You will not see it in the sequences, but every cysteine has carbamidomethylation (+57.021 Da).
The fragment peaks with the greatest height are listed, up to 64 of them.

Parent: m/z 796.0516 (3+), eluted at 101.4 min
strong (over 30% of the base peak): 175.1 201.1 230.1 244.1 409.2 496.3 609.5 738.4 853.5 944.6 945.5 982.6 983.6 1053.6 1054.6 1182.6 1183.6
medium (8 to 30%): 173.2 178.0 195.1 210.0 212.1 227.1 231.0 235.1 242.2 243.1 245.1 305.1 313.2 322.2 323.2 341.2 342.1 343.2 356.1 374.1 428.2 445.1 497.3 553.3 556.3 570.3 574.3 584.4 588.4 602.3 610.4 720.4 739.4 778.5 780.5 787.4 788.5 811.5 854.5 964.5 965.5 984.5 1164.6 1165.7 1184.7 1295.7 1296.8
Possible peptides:
  TQIGTSIQDFIEAEDELSSFR [0.99]
PTMs: none; Elemental formula: C103H160N26O39; Precursor mass error: -0.3 ppm; Bonds covered: 15 of 20; Observed mass: 2385.133 Da
Fragment ions: 175.1: y1, 322.2: y2, 409.2: y3, 496.3: y4, 609.5: y5, 738.4: y6, 853.5: y7, 982.6: y8, 1053.6: y9, 1182.6: y10, 1295.7: y11, 230.1: b2, 343.2: b3, 588.4: b6, 944.6: b9, 720.4: y6-18, 964.5: y8-18, 212.1: b2-18, 570.3: b6-18, 811.5: b8-18, 305.1: y2-17 or y5^2+, 497.3: y4 iso1, 610.4: y5 iso1, 739.4: y6 iso1, 854.5: y7 iso1, 945.5: b9 iso1, 965.5: y8-18 iso1, 983.6: y8 iso1, 1054.6: y9 iso1, 1183.6: y10 iso1, 1296.8: y11 iso1

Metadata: Proteins were subjected to digestion with trypsin. Ion dissociation was performed by HCD. Expect fragment mass errors of up to 0.5 m/z.